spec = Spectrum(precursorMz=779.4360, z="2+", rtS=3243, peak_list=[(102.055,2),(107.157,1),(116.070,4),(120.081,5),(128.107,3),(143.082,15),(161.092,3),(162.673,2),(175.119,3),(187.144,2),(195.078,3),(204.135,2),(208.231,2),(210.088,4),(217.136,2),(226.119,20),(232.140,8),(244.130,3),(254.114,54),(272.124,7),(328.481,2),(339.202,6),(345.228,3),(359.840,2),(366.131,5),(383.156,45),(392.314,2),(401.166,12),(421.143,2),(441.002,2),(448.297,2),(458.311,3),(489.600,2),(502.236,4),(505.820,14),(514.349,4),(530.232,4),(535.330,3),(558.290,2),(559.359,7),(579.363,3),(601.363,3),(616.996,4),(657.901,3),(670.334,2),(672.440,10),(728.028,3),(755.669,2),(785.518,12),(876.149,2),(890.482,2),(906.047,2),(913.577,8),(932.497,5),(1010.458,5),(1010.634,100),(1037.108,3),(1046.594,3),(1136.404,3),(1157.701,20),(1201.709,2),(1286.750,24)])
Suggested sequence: [Acetyl]-TQEFPQILTLIGR, near certain
Theoretical neutral mass: 1556.8562 Da; Precursor error: +0.8 ppm; Intensity explained: 76%; Organism: Homo sapiens; Residues whose order the peaks leave open: T1-Q2
Identified fragments: {"y9": 1010.634, "b2-H2O": 254.114, "b3-H2O": 383.156, "y11": 1286.750, "y10": 1157.701, "int(PQ)": 226.119, "y9²⁺": 505.820, "b3": 401.166, "y7": 785.518, "y6": 672.440, "y2": 232.140, "y8": 913.577, "b2": 272.124, "y5": 559.359, "int(PQI)": 339.202, "imm. F": 120.081, "a1": 116.070, "a2": 244.130, "y3": 345.228, "y1": 175.119, "y4": 458.311, "imm. E": 102.055}

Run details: The sample originates from Homo sapiens. Peptides were produced with trypsin as the protease. Fragmentation = HCD.